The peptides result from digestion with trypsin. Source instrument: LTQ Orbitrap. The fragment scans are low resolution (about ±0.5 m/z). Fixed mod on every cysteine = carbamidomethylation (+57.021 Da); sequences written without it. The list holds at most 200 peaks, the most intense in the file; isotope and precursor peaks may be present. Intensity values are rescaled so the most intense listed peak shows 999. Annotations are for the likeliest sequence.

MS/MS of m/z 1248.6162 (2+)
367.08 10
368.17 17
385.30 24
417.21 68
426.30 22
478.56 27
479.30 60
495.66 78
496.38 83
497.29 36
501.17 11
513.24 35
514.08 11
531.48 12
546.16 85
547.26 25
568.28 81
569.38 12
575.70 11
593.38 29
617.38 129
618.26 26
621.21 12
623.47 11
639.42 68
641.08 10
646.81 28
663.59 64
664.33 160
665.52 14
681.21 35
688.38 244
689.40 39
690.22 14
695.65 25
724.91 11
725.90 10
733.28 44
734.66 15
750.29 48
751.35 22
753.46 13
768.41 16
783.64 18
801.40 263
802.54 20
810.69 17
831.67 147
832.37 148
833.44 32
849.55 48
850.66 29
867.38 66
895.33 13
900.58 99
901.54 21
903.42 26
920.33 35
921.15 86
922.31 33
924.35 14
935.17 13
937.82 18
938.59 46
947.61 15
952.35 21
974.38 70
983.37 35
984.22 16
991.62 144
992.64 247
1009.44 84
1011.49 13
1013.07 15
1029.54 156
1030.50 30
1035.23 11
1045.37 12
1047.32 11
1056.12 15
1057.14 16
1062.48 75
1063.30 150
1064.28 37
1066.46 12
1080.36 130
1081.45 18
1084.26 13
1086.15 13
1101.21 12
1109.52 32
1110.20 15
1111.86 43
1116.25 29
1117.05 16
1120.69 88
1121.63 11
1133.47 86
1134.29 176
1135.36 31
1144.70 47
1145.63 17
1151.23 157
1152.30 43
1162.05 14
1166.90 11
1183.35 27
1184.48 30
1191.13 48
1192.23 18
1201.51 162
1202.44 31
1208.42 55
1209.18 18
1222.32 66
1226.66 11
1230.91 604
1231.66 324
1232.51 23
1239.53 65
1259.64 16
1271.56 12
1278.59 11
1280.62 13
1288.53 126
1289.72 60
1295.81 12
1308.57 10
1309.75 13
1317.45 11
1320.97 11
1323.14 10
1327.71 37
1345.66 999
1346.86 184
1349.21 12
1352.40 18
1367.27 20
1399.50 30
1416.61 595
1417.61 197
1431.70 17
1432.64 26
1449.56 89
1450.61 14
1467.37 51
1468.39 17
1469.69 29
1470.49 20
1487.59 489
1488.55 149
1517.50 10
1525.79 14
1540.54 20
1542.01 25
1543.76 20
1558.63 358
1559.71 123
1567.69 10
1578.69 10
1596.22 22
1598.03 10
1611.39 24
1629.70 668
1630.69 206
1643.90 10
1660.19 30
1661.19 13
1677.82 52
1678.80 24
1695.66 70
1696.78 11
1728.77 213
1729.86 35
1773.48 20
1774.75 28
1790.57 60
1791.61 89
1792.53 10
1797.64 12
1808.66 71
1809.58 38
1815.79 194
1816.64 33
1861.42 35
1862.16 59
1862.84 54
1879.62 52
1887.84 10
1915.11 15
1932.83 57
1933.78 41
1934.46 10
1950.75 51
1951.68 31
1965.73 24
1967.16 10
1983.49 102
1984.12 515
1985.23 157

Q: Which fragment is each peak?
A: y3 +LER = 417.21; y4 +E = 546.16; y5 +A = 617.38; y6 +A = 688.38; y7 +L = 801.40; y8 +V = 900.58; y9 +E = 1029.54; y11 +GD = 1201.51; y12 +S = 1288.53; y13 +G = 1345.66; y14 +A = 1416.61; y15 +A = 1487.59; y16 +A = 1558.63; y17 +A = 1629.70; y18 +V = 1728.77; y19 +S = 1815.79; y21 +PA = 1984.12; y23^2 +QQ = 1120.69; b4 = 513.24; b6 +PA = 681.21; b8 +SV = 867.38; b10 +AA = 1009.44; b11 +A = 1080.36; b13 +AG = 1208.42; b18 = 1695.66; b19 +L = 1808.66; b21 +AA = 1950.75; y13-18 = 1327.71; y14-17 = 1399.50; y15-18 = 1469.69; b7-18 = 750.29; b9-18 = 920.33; b11-18 = 1062.48; b11-17 = 1063.30; b12-18 = 1133.47; b16-18 = 1449.56; b18-18 = 1677.82; b20-17 = 1862.84; b21-18 = 1932.83; b6-17 or y13-18^2 = 664.33; y21^2 or b10-17 = 992.64; b4 M+1 = 514.08; y4 M+1 = 547.26; y5 M+1 = 618.26; y6 M+1 = 689.40; y7 M+1 = 802.54; y8 M+1 = 901.54; y9 M+1 = 1030.50; b11-17 M+1 = 1064.28; b11 M+1 = 1081.45; y11 M+1 = 1202.44; y12 M+1 = 1289.72; y14 M+1 = 1417.61; y15 M+1 = 1488.55; y16 M+1 = 1559.71; y17 M+1 = 1630.69; b18 M+1 = 1696.78; y18 M+1 = 1729.86; b19 M+1 = 1809.58; y19 M+1 = 1816.64; b21 M+1 = 1951.68; y21 M+1 = 1985.23

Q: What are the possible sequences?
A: QQQQPASVAAAAGSGDEVLAAELER (prob. 0.99)